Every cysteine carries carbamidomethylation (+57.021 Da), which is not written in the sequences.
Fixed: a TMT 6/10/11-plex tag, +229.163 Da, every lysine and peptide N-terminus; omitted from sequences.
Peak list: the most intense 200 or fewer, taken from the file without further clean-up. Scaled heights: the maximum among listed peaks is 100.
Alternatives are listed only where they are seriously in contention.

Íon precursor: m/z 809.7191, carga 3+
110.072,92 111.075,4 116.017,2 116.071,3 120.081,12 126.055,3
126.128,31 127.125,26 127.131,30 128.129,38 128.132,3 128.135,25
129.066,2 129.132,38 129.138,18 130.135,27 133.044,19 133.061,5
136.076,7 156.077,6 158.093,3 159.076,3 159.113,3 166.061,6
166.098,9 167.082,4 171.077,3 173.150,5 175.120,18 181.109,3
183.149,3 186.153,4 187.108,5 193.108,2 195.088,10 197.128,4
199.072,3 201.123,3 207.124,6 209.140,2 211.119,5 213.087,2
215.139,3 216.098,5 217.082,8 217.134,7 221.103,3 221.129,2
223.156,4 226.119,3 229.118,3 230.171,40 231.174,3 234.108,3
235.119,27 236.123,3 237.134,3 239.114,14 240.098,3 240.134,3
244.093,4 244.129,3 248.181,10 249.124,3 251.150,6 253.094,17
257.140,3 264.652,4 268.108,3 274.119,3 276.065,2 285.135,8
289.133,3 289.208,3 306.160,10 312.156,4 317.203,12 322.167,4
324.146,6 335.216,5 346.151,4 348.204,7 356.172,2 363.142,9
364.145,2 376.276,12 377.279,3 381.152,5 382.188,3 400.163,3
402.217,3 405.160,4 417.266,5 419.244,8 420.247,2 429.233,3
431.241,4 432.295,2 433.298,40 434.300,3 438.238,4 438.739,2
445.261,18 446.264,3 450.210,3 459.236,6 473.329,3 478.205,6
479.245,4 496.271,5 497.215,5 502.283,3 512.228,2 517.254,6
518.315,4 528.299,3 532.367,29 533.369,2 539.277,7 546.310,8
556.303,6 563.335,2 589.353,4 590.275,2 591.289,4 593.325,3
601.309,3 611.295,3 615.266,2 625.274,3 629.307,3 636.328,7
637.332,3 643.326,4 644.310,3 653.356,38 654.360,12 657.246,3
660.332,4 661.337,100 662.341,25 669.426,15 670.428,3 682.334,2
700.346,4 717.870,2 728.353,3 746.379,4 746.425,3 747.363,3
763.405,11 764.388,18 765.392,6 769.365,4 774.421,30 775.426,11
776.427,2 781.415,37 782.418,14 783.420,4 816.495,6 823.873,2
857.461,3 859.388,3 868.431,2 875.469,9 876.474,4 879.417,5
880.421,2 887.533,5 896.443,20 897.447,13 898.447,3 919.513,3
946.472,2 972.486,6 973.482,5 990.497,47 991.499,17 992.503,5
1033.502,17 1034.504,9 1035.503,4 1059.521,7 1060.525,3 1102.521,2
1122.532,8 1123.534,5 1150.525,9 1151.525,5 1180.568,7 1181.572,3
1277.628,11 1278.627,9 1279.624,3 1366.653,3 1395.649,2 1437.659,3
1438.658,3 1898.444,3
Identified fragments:
175.120 y1
306.160 y2
419.244 y3
556.303 y4
653.356 y5
781.415 y6
896.443 y7
1033.502 y8
517.254 y8++
1180.568 y9
1277.628 y10
1437.659 y11
317.203 b1
445.261 b2
546.310 b3
661.337 b4
774.421 b5
875.469 b6
990.497 b7
1150.525 b8
823.873 b12++
158.093 y1-NH3
289.133 y2-NH3
402.217 y3-NH3
539.277 y4-NH3
636.328 y5-NH3
764.388 y6-NH3
879.417 y7-NH3
528.299 b3-H2O
643.326 b4-H2O
644.310 b4-NH3
857.461 b6-H2O
972.486 b7-H2O
289.208 a1
417.266 a2
518.315 a3
746.425 a5
1122.532 a8
197.128 internal LT-H2O
199.072 internal TN[Deamidated]-H2O
201.123 internal N[Deamidated]L-CO
207.124 internal PH-CO
215.139 internal LT
216.098 internal DQ-CO
217.082 internal TN[Deamidated]
223.156 internal HL-CO
226.119 internal QP
229.118 internal N[Deamidated]L
235.119 internal PH
244.093 internal DQ
251.150 internal HL
253.094 internal HD
257.140 internal FH-CO
276.065 internal DC
285.135 internal FH
348.204 internal PHL
381.152 internal HDQ
382.188 internal PFH
400.163 internal FHD
405.160 internal CPF
478.205 internal HDQP
479.245 internal PHLM
497.215 internal PFHD
625.274 internal PFHDQ
110.072 immonium H
120.081 immonium F
133.044 immonium C(cam)
230.171 whole tag
126.128 reporter ion
127.125 reporter ion
127.131 reporter ion
128.129 reporter ion
128.132 reporter ion
128.135 reporter ion
129.132 reporter ion
129.138 reporter ion
130.135 reporter ion
111.075 immonium H isotope
231.174 whole tag isotope
236.123 internal PH isotope
420.247 y3 isotope
446.264 b2 isotope
637.332 y5-NH3 isotope
654.360 y5 isotope
662.341 b4 isotope
765.392 y6-NH3 isotope
775.426 b5 isotope
776.427 b5 2nd isotope
782.418 y6 isotope
783.420 y6 2nd isotope
876.474 b6 isotope
880.421 y7-NH3 isotope
897.447 y7 isotope
898.447 y7 2nd isotope
973.482 b7-H2O isotope
991.499 b7 isotope
992.503 b7 2nd isotope
1034.504 y8 isotope
1035.503 y8 2nd isotope
1123.534 a8 isotope
1151.525 b8 isotope
1181.572 y9 isotope
1278.627 y10 isotope
1279.624 y10 2nd isotope
1438.658 y11 isotope
Putative IDs: {"SQTN[Deamidated]LTDCPFHDQPHLMR": "almost certain, 99%"}
Molecular formula: C100[13C]4H160N29[15N]O33S2
Mass error: +1.8 ppm
Share of listed intensity explained: 73%
Backbone bonds with an ion: 17 of 17
From protein: Cystatin-C (Cst3, P21460)

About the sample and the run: Sample: Mus musculus. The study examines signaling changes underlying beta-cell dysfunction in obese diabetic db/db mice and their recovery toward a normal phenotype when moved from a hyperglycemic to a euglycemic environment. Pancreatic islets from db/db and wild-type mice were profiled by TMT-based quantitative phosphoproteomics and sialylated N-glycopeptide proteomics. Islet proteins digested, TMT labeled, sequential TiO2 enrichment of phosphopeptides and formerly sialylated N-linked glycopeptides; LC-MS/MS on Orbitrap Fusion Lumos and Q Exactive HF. Sample details: strain: C57BL/6J; material: pancreatic islets.